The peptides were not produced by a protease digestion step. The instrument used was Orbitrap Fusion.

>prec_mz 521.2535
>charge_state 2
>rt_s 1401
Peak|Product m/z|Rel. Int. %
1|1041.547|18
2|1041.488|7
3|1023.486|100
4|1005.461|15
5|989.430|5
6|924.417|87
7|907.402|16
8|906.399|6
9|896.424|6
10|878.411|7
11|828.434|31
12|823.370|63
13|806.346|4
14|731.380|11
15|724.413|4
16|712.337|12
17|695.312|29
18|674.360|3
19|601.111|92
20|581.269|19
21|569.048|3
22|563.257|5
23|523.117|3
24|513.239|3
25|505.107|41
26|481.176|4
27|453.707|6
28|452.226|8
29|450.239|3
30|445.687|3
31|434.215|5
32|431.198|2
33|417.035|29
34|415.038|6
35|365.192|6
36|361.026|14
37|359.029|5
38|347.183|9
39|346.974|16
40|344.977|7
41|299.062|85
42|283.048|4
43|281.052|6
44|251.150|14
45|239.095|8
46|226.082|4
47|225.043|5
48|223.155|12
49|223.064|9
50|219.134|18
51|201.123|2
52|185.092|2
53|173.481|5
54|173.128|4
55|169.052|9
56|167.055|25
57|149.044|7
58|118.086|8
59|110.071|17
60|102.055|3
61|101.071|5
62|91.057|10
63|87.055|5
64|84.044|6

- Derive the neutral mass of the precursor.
  1040.492 Da. Working: subtract the proton mass 1.00728 from the m/z, then multiply by 2.

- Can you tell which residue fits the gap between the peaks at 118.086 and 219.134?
  Gap 101.048: threonine (T), residue mass 101.048.

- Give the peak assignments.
  84.044 imm. E-H2O | 87.055 imm. N | 101.071 imm. Q | 102.055 imm. E | 110.071 imm. H | 118.086 y1 | 201.123 y2-H2O | 219.134 y2 | 223.155 a2 | 251.150 b2 | 347.183 b3-H2O | 365.192 b3 | 434.215 b4-H2O | 452.226 b4 | 453.707 b8-H2O^2 | 563.257 b5-H2O | 581.269 b5 | 695.312 b6 | 806.346 b7-NH3 | 823.370 b7 | 896.424 a8 | 906.399 b8-H2O | 924.417 b8

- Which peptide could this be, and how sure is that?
  HLNSENQTV, probability 0.99